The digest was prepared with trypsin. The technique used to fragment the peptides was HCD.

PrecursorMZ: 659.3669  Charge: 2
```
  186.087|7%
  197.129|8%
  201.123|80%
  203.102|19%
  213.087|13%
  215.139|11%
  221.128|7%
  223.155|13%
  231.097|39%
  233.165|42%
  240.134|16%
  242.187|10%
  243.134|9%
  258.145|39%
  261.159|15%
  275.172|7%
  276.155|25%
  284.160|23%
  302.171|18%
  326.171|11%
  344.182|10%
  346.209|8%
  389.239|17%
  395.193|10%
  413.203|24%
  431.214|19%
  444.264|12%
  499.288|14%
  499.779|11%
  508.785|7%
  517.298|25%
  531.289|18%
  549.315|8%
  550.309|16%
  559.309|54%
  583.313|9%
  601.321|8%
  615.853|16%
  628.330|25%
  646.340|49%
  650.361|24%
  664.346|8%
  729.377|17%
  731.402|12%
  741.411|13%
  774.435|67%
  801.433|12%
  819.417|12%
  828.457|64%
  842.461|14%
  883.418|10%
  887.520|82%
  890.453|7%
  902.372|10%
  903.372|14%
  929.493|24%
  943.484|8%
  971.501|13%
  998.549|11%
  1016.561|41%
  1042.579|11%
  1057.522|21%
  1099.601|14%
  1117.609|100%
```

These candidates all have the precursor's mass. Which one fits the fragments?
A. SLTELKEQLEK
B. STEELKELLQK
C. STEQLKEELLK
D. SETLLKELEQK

A, SLTELKEQLEK.

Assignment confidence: very high
Interpreted peaks: int. LT-H2O (197.129), b2 (201.123), int. TE-CO (203.102), int. TE-H2O (213.087), int. LT (215.139), int. TE (231.097), int. LK (242.187), int. EL (243.134), y2-H2O (258.145), y2 (276.155), b3-H2O (284.160), b3 (302.171), int. LTE-H2O (326.171), int. LTE (344.182), y3 (389.239), b4-H2O (413.203), b4 (431.214), y7²⁺ (444.264), y4-H2O (499.288), y8-H2O²⁺ (499.779), y8²⁺ (508.785), y4 (517.298), y9²⁺ (559.309), y10²⁺ (615.853), y5-H2O (628.330), y5 (646.340), parent-H2O²⁺ (650.361), y6 (774.435), b7 (801.433), y7 (887.520), b8 (929.493), y8-H2O (998.549), y8 (1016.561), b9 (1042.579), y9-H2O (1099.601), y9 (1117.609)